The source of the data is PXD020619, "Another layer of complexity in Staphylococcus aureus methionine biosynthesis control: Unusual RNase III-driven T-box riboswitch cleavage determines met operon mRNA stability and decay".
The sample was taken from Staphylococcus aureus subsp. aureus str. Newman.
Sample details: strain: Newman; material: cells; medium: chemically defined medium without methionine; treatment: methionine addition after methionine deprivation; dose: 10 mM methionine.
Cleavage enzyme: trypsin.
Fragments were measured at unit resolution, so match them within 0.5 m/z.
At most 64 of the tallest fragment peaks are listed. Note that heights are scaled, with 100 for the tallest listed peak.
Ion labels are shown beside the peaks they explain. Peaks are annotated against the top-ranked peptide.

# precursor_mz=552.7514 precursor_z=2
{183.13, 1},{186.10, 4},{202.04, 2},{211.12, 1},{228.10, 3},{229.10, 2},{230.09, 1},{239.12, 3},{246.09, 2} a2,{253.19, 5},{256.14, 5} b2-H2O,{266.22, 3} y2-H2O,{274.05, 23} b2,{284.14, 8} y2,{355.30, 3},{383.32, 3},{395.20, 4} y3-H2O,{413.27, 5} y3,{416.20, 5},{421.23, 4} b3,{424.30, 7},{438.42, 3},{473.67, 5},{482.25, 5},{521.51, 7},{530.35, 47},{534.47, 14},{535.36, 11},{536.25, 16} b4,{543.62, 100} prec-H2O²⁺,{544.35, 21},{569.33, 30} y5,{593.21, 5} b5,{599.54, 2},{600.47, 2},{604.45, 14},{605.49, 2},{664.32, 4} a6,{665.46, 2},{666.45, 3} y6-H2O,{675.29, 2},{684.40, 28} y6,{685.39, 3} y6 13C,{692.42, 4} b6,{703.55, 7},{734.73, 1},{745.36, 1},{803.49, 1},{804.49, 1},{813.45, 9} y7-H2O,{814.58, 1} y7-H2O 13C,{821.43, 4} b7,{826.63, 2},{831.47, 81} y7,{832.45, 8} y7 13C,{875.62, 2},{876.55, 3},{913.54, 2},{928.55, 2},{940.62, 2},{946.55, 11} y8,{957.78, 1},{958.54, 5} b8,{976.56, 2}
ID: [+57.0215]-TDFDGVEHK [very likely]
Error: -0.1 ppm; Intensity explained: 64%; Bond coverage: 8 of 8; From protein: Protein/nucleic acid deglycase HchA (hchA, A6QEK3); Residues: 37-45; Species: Staphylococcus aureus; Neutral mass: 1103.488 Da; Order not shown by the fragments: none